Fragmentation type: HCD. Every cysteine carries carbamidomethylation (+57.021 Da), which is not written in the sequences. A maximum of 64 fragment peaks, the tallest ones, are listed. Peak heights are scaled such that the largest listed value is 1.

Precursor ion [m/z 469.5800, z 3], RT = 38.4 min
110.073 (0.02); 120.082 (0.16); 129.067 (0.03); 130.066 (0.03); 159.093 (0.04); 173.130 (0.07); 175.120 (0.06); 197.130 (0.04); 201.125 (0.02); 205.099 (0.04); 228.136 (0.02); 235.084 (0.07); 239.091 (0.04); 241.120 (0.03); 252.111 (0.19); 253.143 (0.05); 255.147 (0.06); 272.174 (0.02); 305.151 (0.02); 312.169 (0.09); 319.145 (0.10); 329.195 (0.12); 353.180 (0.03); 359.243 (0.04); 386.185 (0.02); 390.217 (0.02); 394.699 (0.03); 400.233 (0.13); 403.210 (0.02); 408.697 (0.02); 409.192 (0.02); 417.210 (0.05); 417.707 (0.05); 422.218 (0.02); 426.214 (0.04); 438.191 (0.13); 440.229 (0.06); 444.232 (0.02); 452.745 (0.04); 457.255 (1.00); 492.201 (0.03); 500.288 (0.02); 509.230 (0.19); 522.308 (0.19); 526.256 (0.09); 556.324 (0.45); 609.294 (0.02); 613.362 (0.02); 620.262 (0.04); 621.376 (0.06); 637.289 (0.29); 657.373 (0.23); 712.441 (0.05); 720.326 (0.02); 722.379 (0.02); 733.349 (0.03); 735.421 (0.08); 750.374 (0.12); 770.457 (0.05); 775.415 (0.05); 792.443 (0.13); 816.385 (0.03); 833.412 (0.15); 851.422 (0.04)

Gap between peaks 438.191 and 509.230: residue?
The match is alanine (A): gap 71.039, residue mass 71.037.

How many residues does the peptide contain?
Number of residues: 13.

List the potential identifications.
NHWAQLTVGAGPR, 90%

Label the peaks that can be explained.
immonium H (110.073) | int. GA (129.067) | immonium W (159.093) | int. TV-CO (173.130) | y1 (175.120) | int. TV (201.125) | int. VGA (228.136) | b2-NH3 (235.084) | b2 (252.111) | y2-NH3 (255.147) | y2 (272.174) | y3-NH3 (312.169) | b5++ (319.145) | y3 (329.195) | int. WAQ (386.185) | y4 (400.233) | b7-H2O++ (417.210) | b7++ (426.214) | b3 (438.191) | y5-NH3 (440.229) | y5 (457.255) | b4-NH3 (492.201) | b4 (509.230) | y6 (556.324) | a5 (609.294) | b5-NH3 (620.262) | b5 (637.289) | y7 (657.373) | a6 (722.379) | b6-NH3 (733.349) | b6 (750.374) | y8 (770.457) | b7-H2O (833.412) | b7 (851.422)

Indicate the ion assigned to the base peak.
At m/z 457.255: y5, corresponding to the last 5 residues (GAGPR), charge 1+.